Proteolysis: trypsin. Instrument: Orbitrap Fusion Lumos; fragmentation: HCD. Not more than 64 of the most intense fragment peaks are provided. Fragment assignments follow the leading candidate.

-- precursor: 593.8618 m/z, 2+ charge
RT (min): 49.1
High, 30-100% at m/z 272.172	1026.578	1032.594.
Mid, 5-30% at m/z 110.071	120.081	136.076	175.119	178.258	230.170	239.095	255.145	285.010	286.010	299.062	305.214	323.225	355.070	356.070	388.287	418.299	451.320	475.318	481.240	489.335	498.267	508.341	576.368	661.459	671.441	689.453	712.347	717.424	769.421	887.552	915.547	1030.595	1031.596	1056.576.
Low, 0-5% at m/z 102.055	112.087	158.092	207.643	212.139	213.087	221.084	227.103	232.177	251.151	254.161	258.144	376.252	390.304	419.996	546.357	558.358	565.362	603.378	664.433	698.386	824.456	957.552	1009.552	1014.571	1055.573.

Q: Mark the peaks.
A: 175.12 -> y1 +R; 272.17 -> y2 +P; 498.27 -> y4 +PE; 698.39 -> y6 +SL; 769.42 -> y7 +A; 418.30 -> b1 +[TMTpro]-L; 489.34 -> b2 +A; 576.37 -> b3 +S; 689.45 -> b4 +L; 915.55 -> b6 +PE; 158.09 -> y1-NH3; 254.16 -> y2-H2O; 255.15 -> y2-NH3; 481.24 -> y4-NH3; 558.36 -> b3-H2O; 671.44 -> b4-H2O; 390.30 -> a1; 661.46 -> a4; 887.55 -> a6; 102.06 -> immonium E; 112.09 -> immonium R-NH3; 305.21 -> intact tag

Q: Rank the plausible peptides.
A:
1) [TMTpro]-LASLPEPR | 0.99

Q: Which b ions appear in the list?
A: b1, b2, b3, b4 and b6.

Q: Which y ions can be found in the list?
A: y1, y2, y4, y6 and y7.

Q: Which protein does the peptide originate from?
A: Dystrophin (Dmd, P11531), residues 1902 to 1909.

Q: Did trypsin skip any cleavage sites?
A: No missed sites.